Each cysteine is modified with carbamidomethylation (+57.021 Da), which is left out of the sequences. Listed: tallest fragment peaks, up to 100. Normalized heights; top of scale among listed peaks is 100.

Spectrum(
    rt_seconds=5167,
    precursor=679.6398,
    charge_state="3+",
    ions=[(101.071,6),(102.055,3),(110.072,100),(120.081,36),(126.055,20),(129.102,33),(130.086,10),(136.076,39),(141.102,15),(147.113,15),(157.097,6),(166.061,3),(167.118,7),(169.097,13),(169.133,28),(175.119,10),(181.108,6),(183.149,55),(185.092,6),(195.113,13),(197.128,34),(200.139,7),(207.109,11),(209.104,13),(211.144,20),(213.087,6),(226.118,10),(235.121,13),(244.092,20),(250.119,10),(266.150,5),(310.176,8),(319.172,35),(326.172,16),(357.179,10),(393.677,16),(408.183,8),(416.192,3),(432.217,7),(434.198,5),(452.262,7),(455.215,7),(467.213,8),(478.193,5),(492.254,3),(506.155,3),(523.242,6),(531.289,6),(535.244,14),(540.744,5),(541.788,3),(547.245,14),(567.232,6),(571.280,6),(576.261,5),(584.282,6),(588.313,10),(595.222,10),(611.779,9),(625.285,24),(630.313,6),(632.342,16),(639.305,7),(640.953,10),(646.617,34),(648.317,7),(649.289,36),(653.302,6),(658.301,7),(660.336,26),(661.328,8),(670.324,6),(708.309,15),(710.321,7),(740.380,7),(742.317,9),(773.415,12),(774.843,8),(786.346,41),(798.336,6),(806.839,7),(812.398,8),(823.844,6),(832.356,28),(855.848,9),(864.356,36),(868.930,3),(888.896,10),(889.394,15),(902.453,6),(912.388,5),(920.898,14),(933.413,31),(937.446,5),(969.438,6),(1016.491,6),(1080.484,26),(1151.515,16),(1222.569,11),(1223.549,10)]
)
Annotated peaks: 175.119 (y1), 319.172 (y3), 434.198 (y4), 535.244 (y5), 649.289 (y6), 786.346 (y7), 393.677 (y7^2), 933.413 (y8), 467.213 (y8^2), 1080.484 (y9), 540.744 (y9^2), 1151.515 (y10), 576.261 (y10^2), 1222.569 (y11), 611.779 (y11^2), 742.317 (y13^2), 806.839 (y14^2), 864.356 (y15^2), 920.898 (y16^2), 969.438 (y17^2), 646.617 (y17^3), 197.128 (b2), 416.192 (y4-H2O), 710.321 (y13-CH4SO^2), 774.843 (y14-CH4SO^2), 832.356 (y15-CH4SO^2), 855.848 (y15-NH3^2), 888.896 (y16-CH4SO^2), 912.388 (y16-NH3^2), 798.336 (b7-NH3), 169.133 (a2), 183.149 (int PI-CO), 211.144 (int PI), 244.092 (int EN), 326.172 (int PID), 455.215 (int PIDE), 506.155 (int DENM(+15.99)), 102.055 (E immonium), 110.072 (H immonium), 120.081 (F immonium), 889.394 (y16-CH4SO^2 isotope)
Top candidate: VPIDENM(+15.99)AAFFHNTDSGR (very high)
PTMs: oxidation on M7 | Theoretical neutral mass: 2035.9058 Da | Bond coverage: 15 of 17 | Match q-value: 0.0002 | Stretches of unproven order: N6-M7, S16-G17

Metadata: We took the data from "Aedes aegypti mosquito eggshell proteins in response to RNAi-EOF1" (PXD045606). Organism of origin: Aedes aegypti aegypti. Conditions of this sample: material: eggshell from mature ovarian follicles; extract: 6 M guanidine hydrochloride extraction, gel band; time: 4 days after blood meal. Proteins were proteolysed with trypsin. Measurements were performed with Q Exactive Plus as the instrument.